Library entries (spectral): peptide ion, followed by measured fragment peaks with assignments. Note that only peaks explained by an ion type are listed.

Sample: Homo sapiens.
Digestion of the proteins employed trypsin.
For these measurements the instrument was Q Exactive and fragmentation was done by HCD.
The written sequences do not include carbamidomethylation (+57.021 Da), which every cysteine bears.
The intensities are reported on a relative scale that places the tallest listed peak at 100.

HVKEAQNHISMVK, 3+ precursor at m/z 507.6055
104.053 / 6.0 "M immonium"
110.071 / 100.0 "H immonium"
129.102 / 83.8 "y1-H2O"
130.086 / 50.4 "y1-NH3"
147.113 / 57.6 "y1"
209.140 / 85.4 "a2"
219.080 / 4.8 "SM internal"
228.171 / 7.2 "y2-H2O"
237.134 / 61.6 "b2"
246.181 / 17.5 "y2"
251.151 / 5.9 "HI internal"
357.702 / 7.3 "y6^2+"
377.221 / 4.2 "y3"
431.234 / 8.2 "ISMV internal"
464.255 / 24.9 "y4"
472.738 / 35.0 "b8^2+"
476.260 / 5.3 "b4-H2O"
501.929 / 12.0 "parent-NH3^3+"
514.270 / 6.1 "y9^2+"
529.280 / 16.3 "b9^2+"
563.791 / 28.1 "b10-H2O^2+"
569.788 / 6.0 "y10-H2O^2+"
572.796 / 38.4 "b10^2+"
577.338 / 21.1 "y5"
578.791 / 4.8 "y10^2+"
629.310 / 13.5 "b11-H2O^2+"
634.329 / 5.9 "y11-NH3^2+"
638.315 / 19.3 "b11^2+"
642.839 / 33.8 "y11^2+"
687.849 / 7.5 "b12^2+"
692.373 / 9.9 "y12^2+"
714.395 / 9.7 "y6"
807.408 / 9.9 "b7"
828.441 / 8.9 "y7"
1027.532 / 10.7 "y9"
1138.567 / 10.0 "y10-H2O"
1156.574 / 10.2 "y10"
Confidence in the match: secure